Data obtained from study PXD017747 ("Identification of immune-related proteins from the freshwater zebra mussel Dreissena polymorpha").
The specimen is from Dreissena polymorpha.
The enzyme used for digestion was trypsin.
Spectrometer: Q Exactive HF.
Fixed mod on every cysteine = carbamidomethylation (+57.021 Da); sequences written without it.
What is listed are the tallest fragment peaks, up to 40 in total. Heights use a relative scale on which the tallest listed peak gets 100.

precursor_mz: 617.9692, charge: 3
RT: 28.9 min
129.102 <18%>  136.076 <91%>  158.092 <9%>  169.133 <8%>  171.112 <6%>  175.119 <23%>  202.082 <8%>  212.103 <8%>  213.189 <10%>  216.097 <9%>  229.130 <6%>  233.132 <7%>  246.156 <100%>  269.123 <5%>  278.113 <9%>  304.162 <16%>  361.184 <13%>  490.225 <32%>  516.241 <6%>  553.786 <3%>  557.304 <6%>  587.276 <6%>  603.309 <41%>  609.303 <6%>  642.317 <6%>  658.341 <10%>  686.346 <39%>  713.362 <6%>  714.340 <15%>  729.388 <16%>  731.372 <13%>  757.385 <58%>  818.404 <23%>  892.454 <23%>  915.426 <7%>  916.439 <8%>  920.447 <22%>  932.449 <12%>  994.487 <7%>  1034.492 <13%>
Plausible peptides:
1) VARETEAYNSQIEDAR | very strong
Mass error: +5.3 ppm; Share of listed intensity explained: 83%; Backbone bonds with an ion: 12 of 15; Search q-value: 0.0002; Protein match: Myosin motor domain-containing protein (DPMN_026642, A0A9D4RDQ0); Species: Dreissena polymorpha; Measured neutral mass: 1850.886 Da
Assignments: y2 at 246.156 | immonium Y at 136.076 | b7 at 757.385 | y5 at 603.309 | b6 at 686.346 | y4 at 490.225 | a8 at 892.454 | y7 at 818.404 | y1 at 175.119 | b8 at 920.447 | a7 at 729.388 | y6-NH3 at 714.340 | y6 at 731.372 | b9 at 1034.492 | y3 at 361.184 | y8 at 932.449 | internal YN at 278.113 | internal SQ at 216.097 | y1-NH3 at 158.092 | internal NS at 202.082 | b2 at 171.112 | b5 at 557.304 | y2-NH3 at 229.130 | y6-H2O at 713.362 | internal RETE at 516.241